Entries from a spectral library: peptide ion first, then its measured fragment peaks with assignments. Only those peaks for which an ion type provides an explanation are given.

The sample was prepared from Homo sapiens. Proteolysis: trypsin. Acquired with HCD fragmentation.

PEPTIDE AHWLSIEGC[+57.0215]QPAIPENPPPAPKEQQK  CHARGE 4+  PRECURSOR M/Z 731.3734
209.104:16 (b2); 227.103:17 (PE internal); 282.181:16 (PAI internal);
341.145:50 (PEN internal); 395.182:21 (b3); 487.256:26 (y13^3);
508.270:22 (b4); 511.786:19 (y9^2); 560.312:62 (y10^2);
577.289:19 (b5-H2O); 595.297:15 (b5); 617.333:21 (y11^2);
622.323:16 (PAIPEN internal); 690.371:27 (b6-H2O); 708.383:19 (b6);
721.868:17 (y13-NH3^2); 757.424:20 (y6); 786.925:22 (y14^2);
837.427:46 (b7); 862.450:20 (y16-NH3^2); 870.968:100 (y16^2);
894.445:28 (b8); 925.509:20 (y8); 926.495:18 (y17-NH3^2);
1022.565:46 (y9); 1054.476:19 (b9); 1119.617:78 (y10);
1182.540:34 (b10); 1350.640:12 (b12); 1459.761:23 (y13)
Confidence in the match: almost certain

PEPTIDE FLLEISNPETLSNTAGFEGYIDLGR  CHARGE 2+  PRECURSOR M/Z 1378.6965
120.081:92 (immonium F); 175.119:21 (y1); 215.139:16 (TL internal);
232.141:56 (y2); 233.166:50 (a2); 243.135:37 (LE internal);
261.161:54 (b2); 345.226:98 (y3); 356.219:37 (LLE internal);
374.245:21 (b3); 460.253:100 (y4); 485.278:17 (b4-H2O);
503.288:53 (b4); 573.339:52 (y5); 588.378:10 (a5);
616.377:24 (b5); 736.406:18 (y6); 793.427:89 (y7);
799.444:16 (b7-H2O); 800.431:21 (b7-NH3); 817.446:37 (b7);
922.464:53 (y8); 1069.531:21 (y9); 1126.555:81 (y10);
1197.583:36 (y11); 1298.640:25 (y12); 1412.698:24 (y13);
1499.730:61 (y14); 1612.820:17 (y15); 1939.978:34 (y18)
Confidence in the match: almost certain

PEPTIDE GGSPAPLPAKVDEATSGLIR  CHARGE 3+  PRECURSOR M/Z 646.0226
141.102:14 (PA-CO internal); 169.097:17 (PA internal); 175.119:7 (y1);
183.149:20 (PL-CO internal); 211.144:16 (PL internal); 297.192:11 (PAK internal);
352.162:11 (b5-H2O); 370.173:10 (b5); 545.340:12 (y5);
594.834:8 (y11^2); 669.873:7 (y13-H2O^2); 678.877:100 (y13^2);
717.428:13 (y7); 735.421:10 (y14^2); 783.947:67 (y15^2);
819.467:18 (y16^2); 846.471:12 (y8); 867.993:17 (y17^2);
961.495:21 (y9); 1060.566:17 (y10); 1356.749:12 (y13)
Confidence in the match: almost certain